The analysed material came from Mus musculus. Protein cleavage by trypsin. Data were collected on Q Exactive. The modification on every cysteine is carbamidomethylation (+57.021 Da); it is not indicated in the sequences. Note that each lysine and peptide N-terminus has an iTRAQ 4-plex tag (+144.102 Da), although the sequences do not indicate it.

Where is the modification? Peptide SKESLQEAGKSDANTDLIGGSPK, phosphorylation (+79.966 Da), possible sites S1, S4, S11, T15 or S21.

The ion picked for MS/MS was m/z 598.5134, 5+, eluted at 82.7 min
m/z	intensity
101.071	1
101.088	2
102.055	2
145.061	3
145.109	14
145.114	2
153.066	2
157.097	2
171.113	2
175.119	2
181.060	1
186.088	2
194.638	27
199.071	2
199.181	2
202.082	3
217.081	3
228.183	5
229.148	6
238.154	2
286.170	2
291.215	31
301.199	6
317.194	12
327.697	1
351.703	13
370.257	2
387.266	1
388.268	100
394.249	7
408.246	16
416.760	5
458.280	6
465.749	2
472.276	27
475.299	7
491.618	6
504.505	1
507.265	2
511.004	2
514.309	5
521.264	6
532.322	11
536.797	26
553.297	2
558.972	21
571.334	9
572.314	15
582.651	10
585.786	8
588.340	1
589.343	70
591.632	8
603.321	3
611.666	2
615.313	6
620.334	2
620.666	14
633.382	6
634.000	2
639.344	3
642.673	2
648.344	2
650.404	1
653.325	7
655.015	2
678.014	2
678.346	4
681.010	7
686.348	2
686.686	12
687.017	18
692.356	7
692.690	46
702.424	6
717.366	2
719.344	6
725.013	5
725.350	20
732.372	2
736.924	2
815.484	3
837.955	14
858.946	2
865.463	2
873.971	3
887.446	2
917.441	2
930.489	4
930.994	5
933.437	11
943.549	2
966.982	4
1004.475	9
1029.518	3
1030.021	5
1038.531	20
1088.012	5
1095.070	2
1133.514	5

The assignment to S4 agrees with b3^2+ at 317.194 and b3 at 633.382, while the assignment to S1 does not. Supporting ion data: b6^2+ at 521.264, b7^2+ at 585.786 and y18^3+ at 692.690. Fit: S4, not S11. b7^2+ at 585.786, b12^3+ at 591.632 and y18^3+ at 692.690: consistent with S4, not with T15. Modified at S4: SKES(ph)LQEAGKSDANTDLIGGSPK.

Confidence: confident
Marked peaks:
y2	388.268
y5	589.343
y18^3+	692.690
y1	291.215
b6-H3PO4^2+	472.276
y2^2+	194.638
b7-H3PO4^2+	536.797
b16^3+	725.350
b5-H3PO4^2+	408.246
y5-NH3	572.314
whole tag	145.109
b12-H3PO4^2+	837.955
b4-H3PO4^2+	351.703
b3^2+	317.194
y4	532.322
y5-H2O	571.334
b7^2+	585.786
b12^3+	591.632
b14^3+	653.325
y3	475.299
b13^3+	615.313
y6	702.424
b6^2+	521.264
b3	633.382
y3-H2O^2+	229.148
b14-H3PO4^2+ M+1	930.994
y4-H2O	514.309
b14-H3PO4^2+	930.489
b5-H3PO4	815.484
int GGS	202.082
int GS	145.061
int TD	217.081
b10-H3PO4^2+	736.924
y5-H2O^2+	286.170
int IG	171.113
y3^2+	238.154
y2-H2O	370.257
imm(E)	102.055
int TD-H2O	199.071
int AN	186.088
b6-H3PO4	943.549
y15-H2O^2+	865.463
imm(Q)	101.071